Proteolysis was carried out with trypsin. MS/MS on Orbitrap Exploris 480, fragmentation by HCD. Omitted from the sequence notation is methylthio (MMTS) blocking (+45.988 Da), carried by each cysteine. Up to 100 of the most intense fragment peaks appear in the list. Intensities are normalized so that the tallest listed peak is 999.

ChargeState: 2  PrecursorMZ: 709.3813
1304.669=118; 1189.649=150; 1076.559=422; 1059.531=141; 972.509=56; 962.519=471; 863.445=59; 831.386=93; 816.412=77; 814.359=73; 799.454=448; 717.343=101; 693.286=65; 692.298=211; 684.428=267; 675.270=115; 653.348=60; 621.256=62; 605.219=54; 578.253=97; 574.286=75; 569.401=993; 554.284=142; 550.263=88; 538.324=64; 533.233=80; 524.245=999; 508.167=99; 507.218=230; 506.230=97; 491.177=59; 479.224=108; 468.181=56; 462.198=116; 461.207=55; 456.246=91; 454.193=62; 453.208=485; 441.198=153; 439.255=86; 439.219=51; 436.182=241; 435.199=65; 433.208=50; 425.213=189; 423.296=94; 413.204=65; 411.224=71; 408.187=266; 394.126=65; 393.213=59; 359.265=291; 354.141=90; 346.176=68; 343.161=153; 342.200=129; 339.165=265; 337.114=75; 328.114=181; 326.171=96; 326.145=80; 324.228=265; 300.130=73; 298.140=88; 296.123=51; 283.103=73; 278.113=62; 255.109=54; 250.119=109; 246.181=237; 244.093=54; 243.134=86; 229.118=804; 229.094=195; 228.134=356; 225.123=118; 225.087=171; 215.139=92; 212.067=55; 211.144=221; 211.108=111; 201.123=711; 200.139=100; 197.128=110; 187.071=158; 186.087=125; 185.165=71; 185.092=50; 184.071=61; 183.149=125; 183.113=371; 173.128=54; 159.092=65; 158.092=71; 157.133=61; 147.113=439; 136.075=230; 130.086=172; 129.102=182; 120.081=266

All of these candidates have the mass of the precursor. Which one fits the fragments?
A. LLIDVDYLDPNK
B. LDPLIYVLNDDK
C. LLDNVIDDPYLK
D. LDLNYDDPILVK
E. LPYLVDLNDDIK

The answer is D. Ion types: b and y; matched: 2 for A, 6 for B, 7 for C, 13 for D and 3 for E.

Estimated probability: 99%
What each peak is:
y1: 147.113
y2: 246.181
y3: 359.265
y5: 569.401
y6: 684.428
y7: 799.454
y8: 962.519
y9: 1076.559
y10: 1189.649
y11: 1304.669
b2: 229.118
b3: 342.200
b4: 456.246
y1-H2O: 129.102
y1-NH3: 130.086
y9-NH3: 1059.531
b2-H2O: 211.108
b4-NH3: 439.219
a2: 201.123
int. PIL: 324.228
int. DPI: 326.171
int. DDP: 328.114
int. DLN: 343.161
int. YDD: 394.126
int. PILV: 423.296
int. DPIL: 439.255
int. DDPI: 441.198
int. YDDP: 491.177
int. NYDD: 508.167
imm(Y): 136.075